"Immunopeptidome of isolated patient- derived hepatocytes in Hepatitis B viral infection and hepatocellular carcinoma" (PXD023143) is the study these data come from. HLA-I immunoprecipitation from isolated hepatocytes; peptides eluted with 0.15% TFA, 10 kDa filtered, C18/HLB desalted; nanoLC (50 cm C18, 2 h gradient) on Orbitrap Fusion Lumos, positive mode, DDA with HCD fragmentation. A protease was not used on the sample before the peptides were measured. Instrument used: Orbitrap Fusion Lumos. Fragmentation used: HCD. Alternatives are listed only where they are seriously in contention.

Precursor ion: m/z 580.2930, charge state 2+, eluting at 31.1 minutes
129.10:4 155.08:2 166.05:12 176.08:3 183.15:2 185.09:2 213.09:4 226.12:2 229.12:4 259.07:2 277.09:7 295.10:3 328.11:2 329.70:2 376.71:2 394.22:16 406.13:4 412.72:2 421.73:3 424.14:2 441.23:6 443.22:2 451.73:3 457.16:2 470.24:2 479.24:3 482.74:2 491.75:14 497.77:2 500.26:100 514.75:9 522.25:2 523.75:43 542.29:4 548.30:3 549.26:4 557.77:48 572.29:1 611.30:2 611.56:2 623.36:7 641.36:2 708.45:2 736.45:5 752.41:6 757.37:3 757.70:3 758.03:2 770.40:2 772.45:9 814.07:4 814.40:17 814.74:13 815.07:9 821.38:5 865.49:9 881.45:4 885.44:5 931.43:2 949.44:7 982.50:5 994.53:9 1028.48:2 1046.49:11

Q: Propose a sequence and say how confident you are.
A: IPQRQIEEM(+15.99)
Posterior probability: 0.99

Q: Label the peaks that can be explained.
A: 166.05 y1, 295.10 y2, 424.14 y3, 821.38 y6, 949.44 y7, 1046.49 y8, 523.75 y8^2, 623.36 b5, 736.45 b6, 865.49 b7, 994.53 b8, 497.77 b8^2, 277.09 y2-18, 406.13 y3-18, 885.44 y7-64, 931.43 y7-18, 982.50 y8-64, 1028.48 y8-18, 491.75 y8-64^2, 514.75 y8-18^2, 183.15 a2, 708.45 a6, 548.30 parent-64^2, 752.41 PQRQIE internal

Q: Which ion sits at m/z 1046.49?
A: At m/z 1046.49 the ion is y8, which denotes the last 8 residues (PQRQIEEM), charge 1+.

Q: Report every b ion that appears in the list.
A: b5, b6, b7 and b8.